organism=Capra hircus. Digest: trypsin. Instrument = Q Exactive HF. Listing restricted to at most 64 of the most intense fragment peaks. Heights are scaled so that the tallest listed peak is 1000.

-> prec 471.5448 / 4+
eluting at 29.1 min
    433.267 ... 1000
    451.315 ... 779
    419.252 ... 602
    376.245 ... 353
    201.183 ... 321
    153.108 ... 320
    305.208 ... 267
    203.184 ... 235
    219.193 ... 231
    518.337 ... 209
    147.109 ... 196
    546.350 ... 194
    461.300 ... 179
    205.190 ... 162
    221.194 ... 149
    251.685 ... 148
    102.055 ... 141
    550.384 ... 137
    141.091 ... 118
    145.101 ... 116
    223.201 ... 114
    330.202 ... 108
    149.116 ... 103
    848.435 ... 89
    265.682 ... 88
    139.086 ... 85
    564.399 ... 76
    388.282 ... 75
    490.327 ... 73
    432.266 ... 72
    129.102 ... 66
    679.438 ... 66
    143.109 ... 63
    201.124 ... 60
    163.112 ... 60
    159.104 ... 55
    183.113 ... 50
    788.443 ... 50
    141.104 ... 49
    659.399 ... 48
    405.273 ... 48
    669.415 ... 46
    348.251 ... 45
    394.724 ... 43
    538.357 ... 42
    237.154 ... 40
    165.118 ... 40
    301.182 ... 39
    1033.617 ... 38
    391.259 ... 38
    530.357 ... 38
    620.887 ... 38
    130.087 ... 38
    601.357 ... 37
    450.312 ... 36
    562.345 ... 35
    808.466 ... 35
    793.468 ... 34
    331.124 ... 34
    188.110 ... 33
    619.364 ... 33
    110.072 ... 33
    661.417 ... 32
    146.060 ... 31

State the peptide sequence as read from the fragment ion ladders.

The uncharged mass of the precursor at m/z 471.5448 (4+) is 1882.150 Da.

y ladder, starting at 19.018 for water plus a proton, read from the C-terminus:
y1 451.315: +432.297 = K(+304.21)
y2 550.384: +99.069 = V
y3 679.438: +129.054 = E
y4 808.466: +129.028 = E
Going from the last y ion to the whole peptide (MH+): 1074.69 = an unread stretch

From a start of one proton (1.007), the b ions read from the N-terminal end:
b1 376.245: +375.238 = A with the terminal +304.21
b2 433.267: +57.022 = G
b3 546.350: +113.083 = L/I

Given the precursor mass, the b ion at 546.350 and the y ion at 808.466 break bonds that are 529.35 apart: a gap, perhaps K(+304.21) + P

Result: [iTRAQ8plex]-AGL[529.35 Da]EEVK[iTRAQ8plex], incomplete where a mass is shown. L stands for leucine or isoleucine, which have the same mass.

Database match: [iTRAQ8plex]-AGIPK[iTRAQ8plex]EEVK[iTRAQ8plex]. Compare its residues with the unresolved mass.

The gap of 529.35 is PK[iTRAQ8plex], calculated 529.353.
Whole peptide: calculated 1882.166 Da, measured 1882.150.

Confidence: 0.99
Marked peaks: 451.32 [y1] | 550.38 [y2] | 679.44 [y3] | 808.47 [y4] | 620.89 [y5^2] | 669.42 [y6^2] | 376.25 [b1] | 433.27 [b2] | 546.35 [b3] | 538.36 [b5^2] | 661.42 [y3-H2O] | 348.25 [a1] | 405.27 [a2] | 659.40 [internal PK[iTRAQ8plex]E] | 788.44 [internal PK[iTRAQ8plex]EE] | 102.06 [imm. E] | 305.21 [intact tag]